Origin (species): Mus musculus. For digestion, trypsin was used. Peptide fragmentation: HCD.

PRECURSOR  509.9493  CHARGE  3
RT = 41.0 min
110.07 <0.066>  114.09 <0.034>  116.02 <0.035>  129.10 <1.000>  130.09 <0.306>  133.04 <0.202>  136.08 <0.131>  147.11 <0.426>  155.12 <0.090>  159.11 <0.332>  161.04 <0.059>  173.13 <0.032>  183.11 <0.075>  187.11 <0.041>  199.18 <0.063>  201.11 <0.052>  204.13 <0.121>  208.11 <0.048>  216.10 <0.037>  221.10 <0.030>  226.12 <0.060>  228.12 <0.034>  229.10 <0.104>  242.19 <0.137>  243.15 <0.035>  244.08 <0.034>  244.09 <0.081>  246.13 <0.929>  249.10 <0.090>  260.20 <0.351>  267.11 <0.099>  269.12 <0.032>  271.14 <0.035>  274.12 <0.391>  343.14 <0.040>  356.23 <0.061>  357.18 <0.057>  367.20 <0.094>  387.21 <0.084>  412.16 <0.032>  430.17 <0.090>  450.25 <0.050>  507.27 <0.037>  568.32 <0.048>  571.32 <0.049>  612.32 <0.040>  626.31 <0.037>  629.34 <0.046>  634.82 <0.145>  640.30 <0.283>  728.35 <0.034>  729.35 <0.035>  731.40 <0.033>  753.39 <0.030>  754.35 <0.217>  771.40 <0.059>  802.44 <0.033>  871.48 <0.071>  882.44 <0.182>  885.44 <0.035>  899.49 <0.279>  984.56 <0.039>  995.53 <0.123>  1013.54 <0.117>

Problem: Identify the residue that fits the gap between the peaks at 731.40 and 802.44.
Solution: Subtraction gives 71.04, which matches the residue mass of alanine (A) (71.04).

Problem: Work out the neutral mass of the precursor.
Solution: 1526.826 Da, where the mass equals 3 times (m/z − 1.00728).

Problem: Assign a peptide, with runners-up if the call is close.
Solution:
1. C[+57.0215]LIKNPAERADLK: 99%

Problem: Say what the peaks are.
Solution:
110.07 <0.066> [?]  114.09 <0.034> [?]  116.02 <0.035> [?]  129.10 <1.000> [y1-H2O]  130.09 <0.306> [y1-NH3]  133.04 <0.202> [a1]  136.08 <0.131> [?]  147.11 <0.426> [y1]  155.12 <0.090> [?]  159.11 <0.332> [?]  161.04 <0.059> [?]  173.13 <0.032> [?]  183.11 <0.075> [?]  187.11 <0.041> [?]  199.18 <0.063> [?]  201.11 <0.052> [?]  204.13 <0.121> [?]  208.11 <0.048> [?]  216.10 <0.037> [?]  221.10 <0.030> [?]  226.12 <0.060> [?]  228.12 <0.034> [?]  229.10 <0.104> [?]  242.19 <0.137> [y2-H2O]  243.15 <0.035> [internal-KN]  244.08 <0.034> [?]  244.09 <0.081> [?]  246.13 <0.929> [a2]  249.10 <0.090> [?]  260.20 <0.351> [y2]  267.11 <0.099> [?]  269.12 <0.032> [?]  271.14 <0.035> [?]  274.12 <0.391> [b2]  343.14 <0.040> [?]  356.23 <0.061> [internal-IKN]  357.18 <0.057> [?]  367.20 <0.094> [?]  387.21 <0.084> [b3]  412.16 <0.032> [?]  430.17 <0.090> [?]  450.25 <0.050> [y8^2+]  507.27 <0.037> [y9^2+]  568.32 <0.048> [?]  571.32 <0.049> [y10^2+]  612.32 <0.040> [b5-NH3]  626.31 <0.037> [b11-NH3^2+]  629.34 <0.046> [b5]  634.82 <0.145> [b11^2+]  640.30 <0.283> [internal-PAERAD]  728.35 <0.034> [?]  729.35 <0.035> [?]  731.40 <0.033> [y6]  753.39 <0.030> [?]  754.35 <0.217> [?]  771.40 <0.059> [?]  802.44 <0.033> [y7]  871.48 <0.071> [?]  882.44 <0.182> [?]  885.44 <0.035> [?]  899.49 <0.279> [y8]  984.56 <0.039> [?]  995.53 <0.123> [y9-H2O]  1013.54 <0.117> [y9]